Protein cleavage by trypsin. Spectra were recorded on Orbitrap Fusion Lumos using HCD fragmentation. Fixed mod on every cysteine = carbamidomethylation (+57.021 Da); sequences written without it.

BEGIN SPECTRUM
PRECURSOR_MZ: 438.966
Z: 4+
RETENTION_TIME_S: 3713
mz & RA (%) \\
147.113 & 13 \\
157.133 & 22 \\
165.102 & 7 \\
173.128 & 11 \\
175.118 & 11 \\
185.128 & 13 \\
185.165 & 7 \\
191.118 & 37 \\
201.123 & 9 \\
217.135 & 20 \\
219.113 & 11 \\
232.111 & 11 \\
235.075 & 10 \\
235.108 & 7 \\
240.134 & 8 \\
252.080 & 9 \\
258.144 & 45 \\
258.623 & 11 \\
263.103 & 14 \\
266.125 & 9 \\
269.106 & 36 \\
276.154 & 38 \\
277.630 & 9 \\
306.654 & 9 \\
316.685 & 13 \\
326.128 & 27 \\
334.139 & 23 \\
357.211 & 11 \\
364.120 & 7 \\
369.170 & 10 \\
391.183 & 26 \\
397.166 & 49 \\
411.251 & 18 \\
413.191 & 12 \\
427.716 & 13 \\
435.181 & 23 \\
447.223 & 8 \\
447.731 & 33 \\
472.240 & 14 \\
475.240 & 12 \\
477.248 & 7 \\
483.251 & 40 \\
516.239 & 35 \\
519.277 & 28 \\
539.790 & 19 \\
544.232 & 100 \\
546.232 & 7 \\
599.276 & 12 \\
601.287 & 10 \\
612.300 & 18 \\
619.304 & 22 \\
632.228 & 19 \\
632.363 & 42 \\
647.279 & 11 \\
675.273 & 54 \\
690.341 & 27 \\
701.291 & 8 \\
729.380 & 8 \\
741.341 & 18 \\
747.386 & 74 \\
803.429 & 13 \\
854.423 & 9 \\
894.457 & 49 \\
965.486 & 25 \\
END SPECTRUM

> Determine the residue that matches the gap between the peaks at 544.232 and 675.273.
That is a gap of 131.041, so it matches methionine (M) (residue mass 131.040).

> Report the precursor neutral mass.
The expression (m/z − 1.00728) × 4 evaluates to 1751.835 Da.

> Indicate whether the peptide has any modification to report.
No.

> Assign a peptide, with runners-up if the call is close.
MHGAFMLAFDLKDEK
Confidence: 0.99
Runners-up: none

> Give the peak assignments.
y(1) (147.113); int LA-28 (157.133); int LA (185.128); int AF-28 (191.118); int AF (219.113); int FD-28 (235.108); y(2)-18 (258.144); int FD (263.103); int HGA (266.125); b(2) (269.106); y(2) (276.154); y(5)(2+) (316.685); b(3) (326.128); int AFD (334.139); int DLK (357.211); a(4) (369.170); y(3) (391.183); b(4) (397.166); int HGAF (413.191); int LAFD (447.223); y(7)(2+) (447.731); int DLKD (472.240); y(8)(2+) (483.251); a(5) (516.239); y(4) (519.277); y(9)(2+) (539.790); b(5) (544.232); y(5) (632.363); a(6) (647.279); b(6) (675.273); y(6)-18 (729.380); y(6) (747.386); y(7) (894.457); y(8) (965.486)